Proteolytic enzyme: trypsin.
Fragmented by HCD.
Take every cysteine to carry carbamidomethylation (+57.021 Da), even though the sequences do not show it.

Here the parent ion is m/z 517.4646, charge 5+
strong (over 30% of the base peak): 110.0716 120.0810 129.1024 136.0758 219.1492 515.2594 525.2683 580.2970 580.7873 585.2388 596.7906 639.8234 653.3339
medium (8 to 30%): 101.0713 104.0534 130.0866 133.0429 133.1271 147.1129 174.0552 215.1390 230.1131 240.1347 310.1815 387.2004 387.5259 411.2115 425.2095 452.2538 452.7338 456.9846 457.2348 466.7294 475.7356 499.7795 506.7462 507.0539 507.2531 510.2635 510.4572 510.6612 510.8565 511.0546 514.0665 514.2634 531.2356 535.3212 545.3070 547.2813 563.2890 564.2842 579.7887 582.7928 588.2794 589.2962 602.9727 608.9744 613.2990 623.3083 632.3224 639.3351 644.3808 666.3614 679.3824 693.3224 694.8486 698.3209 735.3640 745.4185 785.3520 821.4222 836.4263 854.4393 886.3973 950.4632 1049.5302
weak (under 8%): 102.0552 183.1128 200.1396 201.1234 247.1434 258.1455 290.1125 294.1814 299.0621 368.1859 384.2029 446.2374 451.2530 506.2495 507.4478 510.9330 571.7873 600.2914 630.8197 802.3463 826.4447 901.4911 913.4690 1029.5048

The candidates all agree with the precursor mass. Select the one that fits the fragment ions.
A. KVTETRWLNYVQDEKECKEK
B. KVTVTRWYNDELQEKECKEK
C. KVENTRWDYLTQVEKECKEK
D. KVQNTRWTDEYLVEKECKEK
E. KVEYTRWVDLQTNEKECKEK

Candidate C.

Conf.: 0.99
Peak labels:
| m/z | ion |
|---|---|
| 596.7906 | b9++ |
| 515.2594 | b8++ |
| 639.8234 | y10++ |
| 136.0758 | immonium Y |
| 129.1024 | y1-H2O |
| 580.7873 | y9-NH3++ |
| 525.2683 | y8++ |
| 653.3339 | b10++ |
| 580.2970 | y9-H2O++ |
| 589.2962 | y9++ |
| 147.1129 | y1 |
| 514.2634 | precursor-NH3^5 isotope |
| 466.7294 | y7-H2O++ |
| 130.0866 | y1-NH3 |
| 230.1131 | internal TQ |
| 588.2794 | b9-NH3++ |
| 133.0429 | immonium C(cam) |
| 694.8486 | b11-H2O++ |
| 475.7356 | y7++ |
| 514.0665 | precursor-NH3^5 |
| 506.7462 | b8-NH3++ |
| 950.4632 | y7 |
| 101.0713 | immonium Q |
| 564.2842 | y4 |
| 215.1390 | internal LT |
| 1049.5302 | y8 |
| 821.4222 | y6 |
| 693.3224 | y5 |
| 411.2115 | y6++ |
| 630.8197 | y10-H2O++ |
| 506.2495 | b8-H2O++ |
| 1029.5048 | b8 |
| 102.0552 | immonium E |
| 258.1455 | y2-H2O |